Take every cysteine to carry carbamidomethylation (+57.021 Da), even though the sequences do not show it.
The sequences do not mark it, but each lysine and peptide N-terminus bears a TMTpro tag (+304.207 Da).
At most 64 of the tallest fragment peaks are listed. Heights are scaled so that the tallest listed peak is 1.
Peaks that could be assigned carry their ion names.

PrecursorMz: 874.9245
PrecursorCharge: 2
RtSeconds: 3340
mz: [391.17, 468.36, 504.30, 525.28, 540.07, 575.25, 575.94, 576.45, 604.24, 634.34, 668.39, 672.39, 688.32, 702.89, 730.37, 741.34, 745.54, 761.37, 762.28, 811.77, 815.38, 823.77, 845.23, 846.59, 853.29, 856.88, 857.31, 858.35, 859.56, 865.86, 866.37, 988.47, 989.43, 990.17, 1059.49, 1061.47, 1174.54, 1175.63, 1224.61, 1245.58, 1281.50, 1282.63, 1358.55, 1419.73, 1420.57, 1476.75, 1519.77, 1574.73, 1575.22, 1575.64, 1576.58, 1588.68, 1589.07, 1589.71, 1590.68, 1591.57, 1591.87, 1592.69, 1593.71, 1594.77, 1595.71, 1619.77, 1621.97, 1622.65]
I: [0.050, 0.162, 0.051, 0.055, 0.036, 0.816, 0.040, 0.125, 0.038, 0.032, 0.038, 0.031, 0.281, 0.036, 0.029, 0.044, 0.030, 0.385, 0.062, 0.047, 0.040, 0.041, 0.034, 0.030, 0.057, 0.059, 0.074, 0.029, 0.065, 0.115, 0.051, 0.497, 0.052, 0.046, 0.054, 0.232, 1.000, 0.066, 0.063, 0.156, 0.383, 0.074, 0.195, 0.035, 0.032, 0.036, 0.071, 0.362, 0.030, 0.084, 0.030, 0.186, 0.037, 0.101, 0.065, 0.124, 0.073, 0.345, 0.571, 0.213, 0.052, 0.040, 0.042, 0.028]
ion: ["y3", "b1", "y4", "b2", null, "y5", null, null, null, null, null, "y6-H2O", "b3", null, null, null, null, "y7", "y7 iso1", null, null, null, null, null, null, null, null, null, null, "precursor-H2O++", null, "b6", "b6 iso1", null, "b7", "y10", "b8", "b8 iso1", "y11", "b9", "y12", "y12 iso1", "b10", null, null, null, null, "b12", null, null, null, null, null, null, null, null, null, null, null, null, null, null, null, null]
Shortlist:
1. YGYGQDADALTDR (confidence 0.99)
Modified residues: only the fixed ones; Monoisotopic mass: 1747.8338 Da; Mass error: +0.4 ppm; Bond coverage: 9 of 12; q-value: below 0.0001; Protein: Isomerase (KY5_7846c, A0A291QMZ6); Protein's organism: Streptomyces formicae; Neutral mass: 1747.834 Da; Order not shown by the fragments: G4-D6, T11-D12

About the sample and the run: Species sampled: Streptomyces formicae. Recorded for this sample: material: whole-cell biomass; medium: SFM agar; time: 5 days growth. Enzymatic digestion was performed using trypsin. The peptide ions were fragmented by CID; the mass spectrometer was Orbitrap Eclipse. Fragment m/z values are accurate only to about 0.5.